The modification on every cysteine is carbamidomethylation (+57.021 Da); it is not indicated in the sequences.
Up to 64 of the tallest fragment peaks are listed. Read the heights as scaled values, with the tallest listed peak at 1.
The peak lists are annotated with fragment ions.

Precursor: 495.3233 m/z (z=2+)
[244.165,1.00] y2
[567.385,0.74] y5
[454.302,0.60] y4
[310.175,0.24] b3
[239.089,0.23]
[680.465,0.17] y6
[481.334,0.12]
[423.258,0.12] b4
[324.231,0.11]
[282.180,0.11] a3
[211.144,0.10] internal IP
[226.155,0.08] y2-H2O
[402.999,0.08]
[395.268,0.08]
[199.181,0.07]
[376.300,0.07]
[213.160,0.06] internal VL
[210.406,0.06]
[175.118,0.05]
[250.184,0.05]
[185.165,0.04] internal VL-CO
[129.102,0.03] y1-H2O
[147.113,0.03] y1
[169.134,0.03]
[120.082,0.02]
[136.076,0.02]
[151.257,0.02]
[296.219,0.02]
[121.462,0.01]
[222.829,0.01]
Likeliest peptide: (pyro)-QVVLIPIPK (confidence 0.99)
Precursor mass error: -0.1 ppm
Share of listed intensity explained: 76%
Backbone bonds with an ion: 5 of 8
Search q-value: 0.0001
Source protein: proline--tRNA ligase (CHLRE_10g429100v5, A0A2K3D9Q8)
Residues whose order the peaks leave open: Q1-V3, P6-I7

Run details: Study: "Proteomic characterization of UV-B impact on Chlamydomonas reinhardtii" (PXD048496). Sample origin: Chlamydomonas reinhardtii. Enzymatic digestion was performed using trypsin. The instrument in this experiment was Q Exactive HF.